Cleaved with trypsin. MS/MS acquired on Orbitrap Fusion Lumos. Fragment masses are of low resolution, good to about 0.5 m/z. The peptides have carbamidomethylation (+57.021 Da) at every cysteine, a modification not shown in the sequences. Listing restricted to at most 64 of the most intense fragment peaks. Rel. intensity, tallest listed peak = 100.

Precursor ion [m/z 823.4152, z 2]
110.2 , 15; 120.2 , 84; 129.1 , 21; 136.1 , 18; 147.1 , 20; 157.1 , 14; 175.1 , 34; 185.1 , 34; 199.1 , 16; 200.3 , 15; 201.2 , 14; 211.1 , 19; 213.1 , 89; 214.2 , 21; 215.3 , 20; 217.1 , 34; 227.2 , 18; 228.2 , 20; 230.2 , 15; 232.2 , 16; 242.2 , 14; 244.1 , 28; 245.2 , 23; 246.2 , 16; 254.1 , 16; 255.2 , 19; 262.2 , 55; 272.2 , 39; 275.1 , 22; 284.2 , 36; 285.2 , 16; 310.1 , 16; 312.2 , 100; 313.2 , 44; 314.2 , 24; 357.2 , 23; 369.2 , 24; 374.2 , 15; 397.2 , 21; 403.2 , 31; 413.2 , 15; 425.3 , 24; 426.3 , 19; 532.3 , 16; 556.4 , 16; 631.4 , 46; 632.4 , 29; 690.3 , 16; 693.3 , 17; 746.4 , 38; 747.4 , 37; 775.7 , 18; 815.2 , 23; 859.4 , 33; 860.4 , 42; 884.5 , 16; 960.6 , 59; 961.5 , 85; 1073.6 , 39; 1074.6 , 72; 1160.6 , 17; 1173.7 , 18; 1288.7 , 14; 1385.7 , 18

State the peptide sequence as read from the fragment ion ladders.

At charge 2+, a precursor m/z of 823.4152 gives a neutral mass of 1644.816 Da.

y ladder, starting at 19.018 for water plus a proton, read from the C-terminus:
y1 175.1: +156.1 = R
y2 272.2: +97.1 = P
y3 403.2: +131.0 = M
y4 532.3: +129.1 = E
y5 631.4: +99.1 = V
y6 746.4: +115.0 = D
y7 859.4: +113.0 = L/I
y8 960.6: +101.2 = T
y9 1073.6: +113.0 = L/I
Going from the last y ion to the whole peptide (MH+): 572.2 = an unresolved gap

What the steps support is [gap 572.2]LTLDVEMPR; they leave the rest open. Mass does not tell L from I, so L stands for either.

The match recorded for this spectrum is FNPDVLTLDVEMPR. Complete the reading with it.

572.2 = FNPDV (calculated 572.259)
Calculated mass 1644.818 Da; observed 1644.816 Da.

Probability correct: 99%
Assigned peaks: y1-H2O 157.1 | y1 175.1 | b2-H2O 244.1 | y2-H2O 254.1 | y2-NH3 255.2 | b2 262.2 | y2 272.2 | y3 403.2 | y4 532.3 | b5-NH3 556.4 | y5 631.4 | y12^2 693.3 | y6 746.4 | y7 859.4 | y8 960.6 | y9 1073.6